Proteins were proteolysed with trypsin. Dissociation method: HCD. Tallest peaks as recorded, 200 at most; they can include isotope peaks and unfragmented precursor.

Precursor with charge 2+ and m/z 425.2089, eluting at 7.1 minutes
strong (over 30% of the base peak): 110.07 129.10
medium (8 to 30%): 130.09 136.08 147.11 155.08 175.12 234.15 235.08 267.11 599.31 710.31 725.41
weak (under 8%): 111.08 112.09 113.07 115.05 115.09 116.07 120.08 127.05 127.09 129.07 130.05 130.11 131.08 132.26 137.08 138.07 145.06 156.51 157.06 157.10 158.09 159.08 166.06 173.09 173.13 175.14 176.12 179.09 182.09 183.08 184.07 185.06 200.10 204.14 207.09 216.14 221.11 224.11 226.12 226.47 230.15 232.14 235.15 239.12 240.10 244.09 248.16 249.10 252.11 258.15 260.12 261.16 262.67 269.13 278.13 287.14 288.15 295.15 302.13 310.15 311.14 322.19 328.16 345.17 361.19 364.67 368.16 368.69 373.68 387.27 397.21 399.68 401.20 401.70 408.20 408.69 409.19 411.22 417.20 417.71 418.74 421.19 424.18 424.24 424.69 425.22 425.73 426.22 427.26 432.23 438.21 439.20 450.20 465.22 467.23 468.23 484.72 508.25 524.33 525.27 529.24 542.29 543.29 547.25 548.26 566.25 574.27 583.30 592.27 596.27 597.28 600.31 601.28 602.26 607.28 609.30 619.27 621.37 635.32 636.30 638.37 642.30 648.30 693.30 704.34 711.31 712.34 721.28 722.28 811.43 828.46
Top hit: HETAYTK - 95%
Modifications: none
Monoisotopic mass: 848.4028 Da
Error: +0.5 ppm
Share of listed intensity explained: 41%
Order not fixed by the main ion series: H1-E2
Assignments: 110.07 Imm-H, 129.10 y1-H2O, 147.11 y1, 136.08 Imm-Y, 130.09 y1-NH3, 267.11 b2, 239.12 a2, 439.20 b4, 248.16 y2, 111.08 Imm-H 13C, 602.26 b5, 130.11 y1-H2O 13C, 230.15 y2-H2O, 249.10 b2-H2O, 368.16 b3, 411.22 y3, 137.08 Imm-Y 13C, 574.27 a5, 421.19 b4-H2O, 302.13 int(ETA)